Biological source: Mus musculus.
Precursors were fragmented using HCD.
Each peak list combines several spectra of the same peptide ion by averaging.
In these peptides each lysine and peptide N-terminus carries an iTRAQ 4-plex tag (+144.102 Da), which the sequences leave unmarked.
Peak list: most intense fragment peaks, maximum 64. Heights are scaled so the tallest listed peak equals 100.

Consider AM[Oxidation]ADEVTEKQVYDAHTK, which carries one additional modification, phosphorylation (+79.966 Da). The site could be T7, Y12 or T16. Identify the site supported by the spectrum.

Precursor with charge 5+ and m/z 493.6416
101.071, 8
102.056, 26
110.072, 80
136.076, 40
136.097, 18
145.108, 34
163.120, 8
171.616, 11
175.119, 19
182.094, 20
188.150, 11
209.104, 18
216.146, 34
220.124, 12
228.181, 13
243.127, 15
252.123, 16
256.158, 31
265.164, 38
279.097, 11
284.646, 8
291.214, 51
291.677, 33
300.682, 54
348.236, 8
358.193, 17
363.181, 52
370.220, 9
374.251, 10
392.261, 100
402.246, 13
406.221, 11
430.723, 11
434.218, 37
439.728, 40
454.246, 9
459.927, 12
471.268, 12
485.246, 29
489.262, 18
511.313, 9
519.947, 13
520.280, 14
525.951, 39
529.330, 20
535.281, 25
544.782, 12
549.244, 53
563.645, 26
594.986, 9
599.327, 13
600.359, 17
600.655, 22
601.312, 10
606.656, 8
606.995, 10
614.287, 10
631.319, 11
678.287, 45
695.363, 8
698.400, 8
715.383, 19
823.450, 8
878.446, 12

y6^2 at 439.728, y9^3 at 459.927 and y7^2 at 489.262 can be matched with the modification on T7, but not with it on Y12. The observation of y4^2 at 300.682, y2 at 392.261 and y6^2 at 439.728 is consistent with T7 and inconsistent with T16. With the modification at T7, the peptide reads AM[Oxidation]ADEVT[Phospho]EKQVYDAHTK.

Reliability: near certain
Peak identities:
  291.214 y1
  392.261 y2
  265.164 y3^2
  600.359 y4
  300.682 y4^2
  715.383 y5
  358.193 y5^2
  878.446 y6
  439.728 y6^2
  489.262 y7^2
  459.927 y9^3
  216.146 b1
  363.181 b2
  434.218 b3
  549.244 b4
  678.287 b5
  374.251 y2-18
  511.313 y3-18
  256.158 y3-18^2
  291.677 y4-18^2
  430.723 y6-18^2
  544.782 y8-17^2
  370.220 b3-64
  485.246 b4-64
  614.287 b5-64
  631.319 b9-98^2
  188.150 a1
  406.221 a3
  209.104 internal AH
  279.097 internal YD
  402.246 internal EK
  101.071 Imm-Q
  102.056 Imm-E
  110.072 Imm-H
  136.076 Imm-Y
  145.108 cleaved tag